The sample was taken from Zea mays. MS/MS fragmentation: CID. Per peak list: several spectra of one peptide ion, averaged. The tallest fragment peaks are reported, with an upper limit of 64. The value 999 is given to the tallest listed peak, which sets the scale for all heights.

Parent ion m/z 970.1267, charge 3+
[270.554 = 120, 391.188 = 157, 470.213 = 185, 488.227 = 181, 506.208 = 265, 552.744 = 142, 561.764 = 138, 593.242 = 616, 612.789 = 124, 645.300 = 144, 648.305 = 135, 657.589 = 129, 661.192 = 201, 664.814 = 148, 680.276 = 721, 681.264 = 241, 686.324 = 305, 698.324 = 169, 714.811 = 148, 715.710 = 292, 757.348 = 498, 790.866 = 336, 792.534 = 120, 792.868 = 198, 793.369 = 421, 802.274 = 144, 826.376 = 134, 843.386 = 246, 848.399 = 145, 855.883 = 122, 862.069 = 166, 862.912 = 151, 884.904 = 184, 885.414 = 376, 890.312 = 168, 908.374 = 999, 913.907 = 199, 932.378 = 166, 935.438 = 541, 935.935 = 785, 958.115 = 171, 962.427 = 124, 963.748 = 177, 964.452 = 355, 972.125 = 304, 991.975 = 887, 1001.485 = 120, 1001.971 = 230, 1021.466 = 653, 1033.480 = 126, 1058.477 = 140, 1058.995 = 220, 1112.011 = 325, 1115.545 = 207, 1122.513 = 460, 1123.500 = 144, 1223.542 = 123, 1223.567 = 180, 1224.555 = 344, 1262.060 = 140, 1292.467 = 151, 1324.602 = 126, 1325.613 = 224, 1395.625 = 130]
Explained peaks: 391.188 is y3, 470.213 is b5-18, 488.227 is b5, 506.208 is y4, 552.744 is y10-18^2, 561.764 is y10^2, 593.242 is y5, 680.276 is y6, 686.324 is b7, 698.324 is y13^2, 790.866 is y15^2, 793.369 is y7, 908.374 is y8, 962.427 is y18^2, 964.452 is p-17^3, 1021.466 is y9, 1112.011 is y21^2, 1122.513 is y10, 1123.500 is y10+i, 1223.567 is y11, 1324.602 is y12, 1395.625 is y13
Best match: STTPTPTPTTSQQNAATTTIDLSSDESR
Assignment confidence: 99%
Matched intensity: 43%
Residues whose order the peaks leave open: S1-T5, P6-T7, P8-T10, S11-Q13, N14-A15, E26-R28